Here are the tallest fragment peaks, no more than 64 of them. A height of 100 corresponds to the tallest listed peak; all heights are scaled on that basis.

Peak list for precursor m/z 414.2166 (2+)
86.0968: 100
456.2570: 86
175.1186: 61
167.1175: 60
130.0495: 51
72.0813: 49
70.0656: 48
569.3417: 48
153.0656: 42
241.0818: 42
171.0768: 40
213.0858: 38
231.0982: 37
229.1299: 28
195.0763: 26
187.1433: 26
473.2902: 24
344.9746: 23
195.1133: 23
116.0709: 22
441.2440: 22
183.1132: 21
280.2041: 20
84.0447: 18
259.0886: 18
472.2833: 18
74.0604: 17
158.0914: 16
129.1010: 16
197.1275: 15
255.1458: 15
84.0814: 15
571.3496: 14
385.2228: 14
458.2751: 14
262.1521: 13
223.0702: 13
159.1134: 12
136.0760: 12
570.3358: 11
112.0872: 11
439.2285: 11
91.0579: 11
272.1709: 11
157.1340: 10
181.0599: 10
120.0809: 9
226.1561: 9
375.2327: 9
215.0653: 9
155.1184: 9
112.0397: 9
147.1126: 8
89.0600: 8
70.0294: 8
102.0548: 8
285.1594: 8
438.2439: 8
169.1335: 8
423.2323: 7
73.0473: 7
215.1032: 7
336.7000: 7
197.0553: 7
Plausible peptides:
1) EEPPSLR, probability 0.60
2) something unlisted, probability 0.40
Explained peaks: 175.12 [y1]; 375.23 [y3]; 472.28 [y4]; 569.34 [y5]; 259.09 [b2]; 158.09 [y1-NH3]; 241.08 [b2-H2O]; 102.05 [a1]; 231.10 [a2]; 70.07 [imm P]; 84.04 [imm E-H2O]; 86.10 [imm L/I]; 112.09 [imm R-NH3]

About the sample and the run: The specimen is from Mus musculus. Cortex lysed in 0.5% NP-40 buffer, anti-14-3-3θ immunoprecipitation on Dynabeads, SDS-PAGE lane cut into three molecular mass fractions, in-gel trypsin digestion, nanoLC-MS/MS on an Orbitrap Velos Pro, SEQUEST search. Experimental condition: material: cerebral cortex; genotype: 14-3-3θ S232D knock-in; sex: male; time: 3 months of age; extract: anti-14-3-3θ immunoprecipitation. Digestion enzyme: trypsin. Acquired on LTQ Orbitrap Velos with HCD.